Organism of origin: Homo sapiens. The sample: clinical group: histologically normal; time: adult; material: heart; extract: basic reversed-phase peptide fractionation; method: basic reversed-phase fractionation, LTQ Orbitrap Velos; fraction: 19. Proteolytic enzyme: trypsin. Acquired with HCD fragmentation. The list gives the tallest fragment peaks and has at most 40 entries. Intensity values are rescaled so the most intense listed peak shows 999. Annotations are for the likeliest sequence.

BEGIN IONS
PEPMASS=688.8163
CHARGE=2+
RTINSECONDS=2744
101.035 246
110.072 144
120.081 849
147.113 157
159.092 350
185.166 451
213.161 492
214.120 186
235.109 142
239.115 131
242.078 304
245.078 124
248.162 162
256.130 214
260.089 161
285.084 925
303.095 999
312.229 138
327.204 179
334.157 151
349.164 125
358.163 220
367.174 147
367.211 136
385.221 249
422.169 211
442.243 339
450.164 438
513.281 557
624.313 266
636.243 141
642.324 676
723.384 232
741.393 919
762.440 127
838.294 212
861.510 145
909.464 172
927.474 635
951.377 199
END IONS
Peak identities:
y1 +K: 147.113
y2 +T: 248.162
y3 +H: 385.221
y4 +G: 442.243
y5 +A: 513.281
y6 +E: 642.324
y7 +V: 741.393
y8 +W: 927.474
b1 +[Carbamyl]-G: 101.035
b3 +SD: 303.095
b4 +F: 450.164
b5 +W: 636.243
y3-H2O: 367.211
y6-H2O: 624.313
y7-H2O: 723.384
y8-H2O: 909.464
b3-H2O: 285.084
a4: 422.169
int HT: 239.115
int FW: 334.157
int AGHT: 367.174
imm(H): 110.072
imm(F): 120.081
imm(W): 159.092
Ranked matches:
* [Carbamyl]-GSDFWVEAGHTK [99%]
Modified residues: carbamylation on the N-terminus; Explained intensity: 73%